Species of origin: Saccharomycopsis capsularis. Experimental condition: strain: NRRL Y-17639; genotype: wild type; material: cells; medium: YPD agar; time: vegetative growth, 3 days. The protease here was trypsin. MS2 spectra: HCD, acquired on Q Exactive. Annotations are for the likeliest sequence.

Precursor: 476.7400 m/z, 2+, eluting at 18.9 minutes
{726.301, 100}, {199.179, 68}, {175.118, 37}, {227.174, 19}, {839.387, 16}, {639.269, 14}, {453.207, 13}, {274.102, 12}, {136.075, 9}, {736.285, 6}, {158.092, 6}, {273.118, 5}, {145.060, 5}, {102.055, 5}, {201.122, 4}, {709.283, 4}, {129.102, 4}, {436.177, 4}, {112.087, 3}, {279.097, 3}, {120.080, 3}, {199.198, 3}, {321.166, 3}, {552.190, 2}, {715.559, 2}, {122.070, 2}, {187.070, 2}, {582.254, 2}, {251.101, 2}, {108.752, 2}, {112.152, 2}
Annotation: y1 175.118; y3 453.207; y4 582.254; y5 639.269; y6 726.301; y7 839.387; b2 227.174; y1-17 158.092; y2-17 273.118; y3-17 436.177; a2 199.179; int. SG 145.060; int. GE 187.070; int. LS 201.122; int. YD-28 251.101; int. SGE 274.102; int. YD 279.097; immonium E 102.055; immonium R-17 112.087; immonium Y 136.075
Sequence: ILSGEYDR, very high
Calculated monoisotopic mass: 951.4662 Da
Mass error: -0.7 ppm
Intensity explained: 91%
Bond coverage: 6 of 7
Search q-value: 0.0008
Neutral mass: 951.465 Da